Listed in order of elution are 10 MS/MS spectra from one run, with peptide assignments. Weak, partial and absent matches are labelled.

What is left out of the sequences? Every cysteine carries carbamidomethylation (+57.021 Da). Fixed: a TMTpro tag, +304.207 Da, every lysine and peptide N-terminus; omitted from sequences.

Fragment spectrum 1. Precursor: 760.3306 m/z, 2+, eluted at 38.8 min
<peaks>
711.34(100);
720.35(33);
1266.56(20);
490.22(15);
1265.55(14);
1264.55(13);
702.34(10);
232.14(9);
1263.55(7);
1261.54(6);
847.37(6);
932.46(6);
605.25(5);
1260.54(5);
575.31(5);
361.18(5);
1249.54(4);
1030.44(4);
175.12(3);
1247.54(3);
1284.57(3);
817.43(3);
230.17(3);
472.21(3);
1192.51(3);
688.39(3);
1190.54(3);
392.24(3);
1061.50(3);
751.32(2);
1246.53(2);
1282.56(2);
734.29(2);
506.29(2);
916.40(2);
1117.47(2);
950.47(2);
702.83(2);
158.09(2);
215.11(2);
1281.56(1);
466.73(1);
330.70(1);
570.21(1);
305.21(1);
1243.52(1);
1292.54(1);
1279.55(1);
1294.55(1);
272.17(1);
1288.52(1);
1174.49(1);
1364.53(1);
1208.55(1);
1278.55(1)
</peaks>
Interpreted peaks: none made
Candidate: no reliable match

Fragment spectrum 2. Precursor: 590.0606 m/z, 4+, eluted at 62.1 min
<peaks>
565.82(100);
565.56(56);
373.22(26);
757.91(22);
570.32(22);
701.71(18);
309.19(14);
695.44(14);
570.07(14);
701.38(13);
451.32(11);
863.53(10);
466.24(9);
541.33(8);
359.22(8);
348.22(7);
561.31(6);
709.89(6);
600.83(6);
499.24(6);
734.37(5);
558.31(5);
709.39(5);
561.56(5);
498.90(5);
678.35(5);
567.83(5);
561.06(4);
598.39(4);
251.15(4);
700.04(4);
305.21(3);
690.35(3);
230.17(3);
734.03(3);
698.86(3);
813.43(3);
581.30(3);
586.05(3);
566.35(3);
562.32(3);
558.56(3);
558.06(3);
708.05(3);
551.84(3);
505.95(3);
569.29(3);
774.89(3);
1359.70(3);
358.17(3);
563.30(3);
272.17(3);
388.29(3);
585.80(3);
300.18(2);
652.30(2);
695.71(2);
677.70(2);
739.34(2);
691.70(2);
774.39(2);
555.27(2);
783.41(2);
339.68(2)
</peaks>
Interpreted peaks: [(305.21, "whole tag"), (309.19, "b3-H3PO4++"), (348.22, "y3++"), (358.17, "b3++"), (373.22, "b4-H3PO4++"), (451.32, "y1"), (498.90, "b10+++"), (499.24, "b10+++ 13C"), (563.30, "b8-H3PO4++"), (565.56, "precursor-H3PO4++++"), (565.82, "precursor-H3PO4++++ 13C"), (567.83, "y7++"), (585.80, "precursor-NH3++++"), (586.05, "precursor-NH3++++ 13C"), (598.39, "y2"), (652.30, "int PPADRD"), (695.44, "y3"), (698.86, "b10-H3PO4++"), (709.39, "y10++"), (709.89, "y10++ 13C"), (739.34, "b10-NH3++"), (757.91, "y11++"), (813.43, "y12-NH3++"), (863.53, "y5")]
Candidate: RSS[Phospho]QPPADRDPAPFK (0.65); RS[Phospho]SQPPADRDPAPFK (0.35)

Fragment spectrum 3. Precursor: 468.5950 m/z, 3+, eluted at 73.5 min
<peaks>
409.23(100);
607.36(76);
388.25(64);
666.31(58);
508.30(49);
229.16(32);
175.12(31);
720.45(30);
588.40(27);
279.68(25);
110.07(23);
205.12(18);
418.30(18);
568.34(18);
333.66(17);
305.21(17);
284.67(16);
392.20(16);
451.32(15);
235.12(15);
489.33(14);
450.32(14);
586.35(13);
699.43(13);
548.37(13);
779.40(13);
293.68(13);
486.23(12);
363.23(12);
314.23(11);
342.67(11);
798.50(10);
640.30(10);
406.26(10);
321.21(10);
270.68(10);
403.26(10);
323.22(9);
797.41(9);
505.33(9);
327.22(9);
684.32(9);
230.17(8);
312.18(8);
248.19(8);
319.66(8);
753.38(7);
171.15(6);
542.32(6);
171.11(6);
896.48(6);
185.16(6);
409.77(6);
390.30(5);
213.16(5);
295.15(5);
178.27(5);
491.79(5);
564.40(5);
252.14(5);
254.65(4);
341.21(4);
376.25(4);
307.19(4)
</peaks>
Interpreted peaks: [(110.07, "immonium H"), (175.12, "y1"), (185.16, "int LV-CO"), (205.12, "y3++"), (213.16, "int LV"), (235.12, "int PH"), (254.65, "y4++"), (295.15, "y2-NH3"), (305.21, "whole tag"), (312.18, "y2"), (392.20, "y3-NH3"), (409.23, "y3"), (486.23, "b1"), (508.30, "y4"), (586.35, "b3-H3PO4"), (607.36, "y5"), (666.31, "b3-H2O"), (684.32, "b3"), (699.43, "b4-H3PO4"), (720.45, "y6"), (779.40, "b4-H2O"), (797.41, "b4"), (798.50, "b5-H3PO4"), (896.48, "b5")]
Candidate: T[Phospho]PTLVVPHR (0.99)

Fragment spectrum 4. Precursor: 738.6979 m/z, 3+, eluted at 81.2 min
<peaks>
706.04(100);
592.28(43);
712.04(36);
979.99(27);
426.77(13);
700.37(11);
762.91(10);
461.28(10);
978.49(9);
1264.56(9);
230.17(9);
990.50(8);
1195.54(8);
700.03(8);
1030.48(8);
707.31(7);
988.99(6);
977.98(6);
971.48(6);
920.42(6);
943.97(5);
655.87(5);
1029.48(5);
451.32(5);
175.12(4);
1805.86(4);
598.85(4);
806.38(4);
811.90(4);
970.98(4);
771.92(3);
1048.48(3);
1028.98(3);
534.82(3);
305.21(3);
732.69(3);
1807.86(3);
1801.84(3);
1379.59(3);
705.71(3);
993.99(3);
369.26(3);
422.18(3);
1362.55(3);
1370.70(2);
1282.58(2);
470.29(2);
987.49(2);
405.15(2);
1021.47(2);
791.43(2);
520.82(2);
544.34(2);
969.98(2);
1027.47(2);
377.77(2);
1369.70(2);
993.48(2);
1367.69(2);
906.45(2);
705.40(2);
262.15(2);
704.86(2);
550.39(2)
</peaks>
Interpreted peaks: [(175.12, "y1"), (262.15, "y2"), (305.21, "whole tag"), (369.26, "b1++"), (405.15, "y3-NH3"), (422.18, "y3"), (426.77, "b2++"), (461.28, "b3-H3PO4++"), (534.82, "b4-H3PO4++"), (592.28, "y5"), (598.85, "b5-H3PO4++"), (655.87, "b6-H3PO4++"), (704.86, "b6++"), (705.40, "b7-H3PO4++"), (706.04, "precursor-H3PO4+++"), (707.31, "y6"), (732.69, "precursor-H2O+++"), (762.91, "b8-H3PO4++"), (791.43, "b9-H3PO4++"), (806.38, "y7"), (811.90, "b8++"), (920.42, "y8"), (1048.48, "y9"), (1195.54, "y10"), (1264.56, "y11-H3PO4"), (1362.55, "y11"), (1379.59, "y12-H3PO4")]
Candidate: KDS[Phospho]FQNVDGLCSR (0.99)

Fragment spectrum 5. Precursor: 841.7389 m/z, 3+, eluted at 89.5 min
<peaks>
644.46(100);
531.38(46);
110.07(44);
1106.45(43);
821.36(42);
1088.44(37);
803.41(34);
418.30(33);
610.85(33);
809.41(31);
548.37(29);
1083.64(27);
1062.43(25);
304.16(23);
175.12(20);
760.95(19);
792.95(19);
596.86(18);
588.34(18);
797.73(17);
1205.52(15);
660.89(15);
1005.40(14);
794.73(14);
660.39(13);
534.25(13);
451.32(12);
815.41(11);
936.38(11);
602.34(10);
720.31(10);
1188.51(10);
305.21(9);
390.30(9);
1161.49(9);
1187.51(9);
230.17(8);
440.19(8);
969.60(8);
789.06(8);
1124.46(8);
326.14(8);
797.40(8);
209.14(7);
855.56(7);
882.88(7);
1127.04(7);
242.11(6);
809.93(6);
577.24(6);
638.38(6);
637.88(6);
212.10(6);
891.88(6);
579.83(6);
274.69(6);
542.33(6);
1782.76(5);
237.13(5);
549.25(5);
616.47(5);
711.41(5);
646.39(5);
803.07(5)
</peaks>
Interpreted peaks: [(110.07, "immonium H"), (175.12, "y1"), (209.14, "int HV-CO"), (212.10, "int PN"), (237.13, "int HV"), (304.16, "y2"), (305.21, "whole tag"), (326.14, "int PNN"), (390.30, "a1"), (418.30, "b1"), (440.19, "int PNNN"), (531.38, "b2"), (534.25, "y4"), (577.24, "int PNNNH"), (602.34, "b8-NH3++"), (610.85, "b8++"), (616.47, "a3"), (644.46, "b3"), (660.39, "b9++"), (660.89, "b9++ 13C"), (720.31, "y6"), (821.36, "y7"), (855.56, "b5"), (936.38, "y8"), (969.60, "b6"), (1005.40, "y9-H3PO4"), (1083.64, "b7"), (1106.45, "y10-H3PO4"), (1205.52, "y11-H3PO4")]
Candidate: ILLPNNNHVTS[Phospho]DTGETEER (0.95)

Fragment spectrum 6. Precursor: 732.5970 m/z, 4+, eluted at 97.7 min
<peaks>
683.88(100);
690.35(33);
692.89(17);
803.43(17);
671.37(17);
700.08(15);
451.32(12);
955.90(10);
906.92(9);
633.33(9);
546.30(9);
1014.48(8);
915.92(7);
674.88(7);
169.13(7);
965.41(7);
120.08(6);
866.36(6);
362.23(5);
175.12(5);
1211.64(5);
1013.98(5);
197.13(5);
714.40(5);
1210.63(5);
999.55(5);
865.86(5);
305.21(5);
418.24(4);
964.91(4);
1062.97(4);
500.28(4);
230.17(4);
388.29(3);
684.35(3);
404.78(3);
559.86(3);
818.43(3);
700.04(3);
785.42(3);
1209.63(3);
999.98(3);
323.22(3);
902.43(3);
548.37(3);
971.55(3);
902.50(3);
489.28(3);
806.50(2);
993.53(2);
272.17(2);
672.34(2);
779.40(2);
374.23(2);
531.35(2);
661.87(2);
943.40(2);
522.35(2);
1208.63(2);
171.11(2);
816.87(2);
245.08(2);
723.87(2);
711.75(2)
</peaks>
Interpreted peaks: [(120.08, "immonium F"), (175.12, "y1"), (305.21, "whole tag"), (362.23, "b1"), (418.24, "y4"), (489.28, "y5"), (500.28, "y11++"), (546.30, "y6"), (633.33, "y7"), (671.37, "b4"), (672.34, "y8-H2O"), (690.35, "y8"), (785.42, "y9-H2O"), (803.43, "y9"), (816.87, "b12-H3PO4++"), (818.43, "b5"), (865.86, "b12++"), (866.36, "b12++ 13C"), (902.50, "y10"), (915.92, "b14-H3PO4++"), (955.90, "b14-H2O++"), (964.91, "b14++"), (965.41, "b14++ 13C"), (999.55, "y11"), (1013.98, "b16-H3PO4++"), (1014.48, "b16-H3PO4++ 13C"), (1062.97, "b16++")]
Candidate: GPPDFS[Phospho]SDEEREPTPVLGSGASVGR (0.50); GPPDFSS[Phospho]DEEREPTPVLGSGASVGR (0.45)

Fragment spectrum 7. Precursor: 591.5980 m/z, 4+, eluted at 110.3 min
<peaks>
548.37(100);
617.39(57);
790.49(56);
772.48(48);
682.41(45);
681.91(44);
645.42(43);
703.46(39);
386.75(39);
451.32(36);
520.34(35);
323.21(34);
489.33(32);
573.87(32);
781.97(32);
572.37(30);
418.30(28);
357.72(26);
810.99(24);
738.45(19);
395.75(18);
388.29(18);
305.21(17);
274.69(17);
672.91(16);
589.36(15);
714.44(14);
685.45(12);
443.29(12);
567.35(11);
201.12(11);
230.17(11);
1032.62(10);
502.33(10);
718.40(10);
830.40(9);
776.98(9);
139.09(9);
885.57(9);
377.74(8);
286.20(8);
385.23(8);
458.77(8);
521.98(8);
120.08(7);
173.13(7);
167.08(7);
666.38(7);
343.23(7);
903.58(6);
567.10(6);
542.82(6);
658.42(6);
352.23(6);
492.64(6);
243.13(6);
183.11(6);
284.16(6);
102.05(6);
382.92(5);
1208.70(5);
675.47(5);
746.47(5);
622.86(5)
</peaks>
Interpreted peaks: [(102.05, "immonium E"), (173.13, "int IS-CO"), (183.11, "int IS-H2O"), (201.12, "int IS"), (243.13, "int LE"), (274.69, "y2++"), (305.21, "whole tag"), (323.21, "y3++"), (357.72, "y4-H3PO4++"), (418.30, "b1"), (451.32, "y1"), (489.33, "b2"), (502.33, "int SK-H2O"), (520.34, "int SK"), (548.37, "y2"), (567.10, "precursor-H3PO4++++"), (567.35, "precursor-H3PO4++++ 13C"), (572.37, "b3-H2O"), (573.87, "y5-H3PO4++"), (617.39, "y6-H3PO4++"), (622.86, "y5++"), (645.42, "y3"), (666.38, "y6++"), (675.47, "a4"), (681.91, "y7-H3PO4++"), (682.41, "y7-H3PO4++ 13C"), (685.45, "b4-H2O"), (703.46, "b4"), (714.44, "y4-H3PO4"), (738.45, "y8-H3PO4++"), (772.48, "b5-H2O"), (781.97, "y9-H3PO4++"), (790.49, "b5"), (810.99, "b10-H3PO4++"), (885.57, "b6-H2O"), (903.58, "b6"), (1032.62, "b7")]
Candidate: IATISLESKS[Phospho]PPK (0.99)

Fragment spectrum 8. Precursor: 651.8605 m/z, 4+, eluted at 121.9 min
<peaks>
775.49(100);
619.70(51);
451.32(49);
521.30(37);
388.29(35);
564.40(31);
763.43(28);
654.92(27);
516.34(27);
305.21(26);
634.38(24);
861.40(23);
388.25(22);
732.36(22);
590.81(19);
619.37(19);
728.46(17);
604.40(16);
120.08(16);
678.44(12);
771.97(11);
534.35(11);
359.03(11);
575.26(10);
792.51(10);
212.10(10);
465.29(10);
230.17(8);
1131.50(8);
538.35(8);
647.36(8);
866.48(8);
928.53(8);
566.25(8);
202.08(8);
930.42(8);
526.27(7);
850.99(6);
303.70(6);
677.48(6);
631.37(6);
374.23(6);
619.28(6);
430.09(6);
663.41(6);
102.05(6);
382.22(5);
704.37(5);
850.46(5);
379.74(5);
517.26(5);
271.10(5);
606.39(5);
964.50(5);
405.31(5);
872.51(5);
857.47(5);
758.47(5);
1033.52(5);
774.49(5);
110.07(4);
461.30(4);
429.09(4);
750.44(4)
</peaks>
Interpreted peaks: [(102.05, "immonium E"), (120.08, "immonium F"), (202.08, "int SN"), (212.10, "int PN"), (305.21, "whole tag"), (379.74, "y4-NH3++"), (388.25, "y4++"), (451.32, "y1"), (516.34, "int TK-H2O"), (521.30, "b2-H3PO4"), (534.35, "int TK"), (564.40, "y2"), (604.40, "y5++"), (619.28, "b2"), (634.38, "b3-H3PO4"), (647.36, "precursor-H2O++++"), (654.92, "y6++"), (678.44, "y3"), (704.37, "a3"), (728.46, "y7++"), (732.36, "b3"), (758.47, "y4-NH3"), (763.43, "b4-H3PO4"), (771.97, "y8++"), (775.49, "y4"), (850.46, "b5-H3PO4"), (861.40, "b4"), (866.48, "b10-H3PO4++"), (872.51, "y10++"), (930.42, "b5-H2O"), (964.50, "b6-H3PO4"), (1131.50, "b7-H2O")]
Candidate: S[Phospho]FLESNSFTKPNLK (0.99)

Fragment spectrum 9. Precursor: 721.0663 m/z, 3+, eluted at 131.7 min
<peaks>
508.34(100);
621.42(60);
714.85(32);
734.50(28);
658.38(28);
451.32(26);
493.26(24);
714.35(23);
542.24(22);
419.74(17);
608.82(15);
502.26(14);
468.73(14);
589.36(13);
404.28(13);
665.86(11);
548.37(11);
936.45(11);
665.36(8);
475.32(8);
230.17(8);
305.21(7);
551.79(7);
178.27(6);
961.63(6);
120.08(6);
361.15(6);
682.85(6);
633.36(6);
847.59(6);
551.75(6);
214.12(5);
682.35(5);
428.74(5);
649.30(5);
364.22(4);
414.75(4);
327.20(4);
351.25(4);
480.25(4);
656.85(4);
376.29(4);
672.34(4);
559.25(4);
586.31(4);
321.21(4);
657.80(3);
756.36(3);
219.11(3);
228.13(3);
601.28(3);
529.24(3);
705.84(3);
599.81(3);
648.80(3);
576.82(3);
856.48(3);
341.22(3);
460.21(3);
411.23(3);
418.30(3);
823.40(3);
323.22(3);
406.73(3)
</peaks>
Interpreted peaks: [(214.12, "int VN"), (228.13, "int NL"), (305.21, "whole tag"), (327.20, "int VNL"), (341.22, "int NLL"), (361.15, "int M[Oxidation]VN"), (376.29, "a1"), (404.28, "b1"), (451.32, "y1"), (475.32, "b2"), (508.34, "y2"), (559.25, "int PTM[Oxidation]VN"), (589.36, "b3"), (621.42, "y3"), (658.38, "b4-H3PO4"), (672.34, "int PTM[Oxidation]VNL"), (734.50, "y4"), (756.36, "b4"), (847.59, "y5"), (856.48, "b6-H3PO4"), (936.45, "b6-H2O"), (961.63, "y6")]
Candidate: VANS[Phospho]PTM[Oxidation]VNLLLGK (0.99)

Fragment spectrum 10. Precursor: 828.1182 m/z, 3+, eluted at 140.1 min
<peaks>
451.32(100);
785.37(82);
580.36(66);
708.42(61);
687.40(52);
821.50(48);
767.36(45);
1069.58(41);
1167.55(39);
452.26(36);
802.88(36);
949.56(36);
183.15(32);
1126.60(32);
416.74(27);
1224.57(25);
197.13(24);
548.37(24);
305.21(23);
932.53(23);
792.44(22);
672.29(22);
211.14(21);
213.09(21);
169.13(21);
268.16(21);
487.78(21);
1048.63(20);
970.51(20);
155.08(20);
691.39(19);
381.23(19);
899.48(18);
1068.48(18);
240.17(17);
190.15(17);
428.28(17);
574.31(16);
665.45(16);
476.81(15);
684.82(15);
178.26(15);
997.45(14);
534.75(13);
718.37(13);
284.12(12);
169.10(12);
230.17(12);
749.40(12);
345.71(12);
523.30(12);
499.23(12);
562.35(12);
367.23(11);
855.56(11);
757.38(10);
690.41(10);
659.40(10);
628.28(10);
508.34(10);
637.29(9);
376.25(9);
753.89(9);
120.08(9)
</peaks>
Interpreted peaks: [(155.08, "int GP"), (183.15, "int LP-CO"), (211.14, "int LP"), (213.09, "int PD"), (268.16, "int GPI"), (284.12, "int PDA"), (305.21, "whole tag"), (345.71, "y3-H2O++"), (367.23, "int VGPI"), (451.32, "y1"), (562.35, "y2-H2O"), (574.31, "b3-H3PO4"), (580.36, "y2"), (672.29, "b3"), (687.40, "b4-H3PO4"), (690.41, "y3-H2O"), (691.39, "y3-NH3"), (708.42, "y3"), (757.38, "a4"), (767.36, "b4-H2O"), (785.37, "b4"), (821.50, "y4"), (899.48, "b6-H3PO4"), (932.53, "y5-NH3"), (949.56, "y5"), (970.51, "b7-H3PO4"), (997.45, "b6"), (1048.63, "y6"), (1068.48, "b7"), (1069.58, "b8-H3PO4"), (1126.60, "b9-H3PO4"), (1167.55, "b8"), (1224.57, "b9")]
Candidate: S[Phospho]AELPDAVGPIVQLQEK (0.85)

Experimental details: Experimental condition: fraction: 1. enzyme=trypsin. Fragmented using HCD.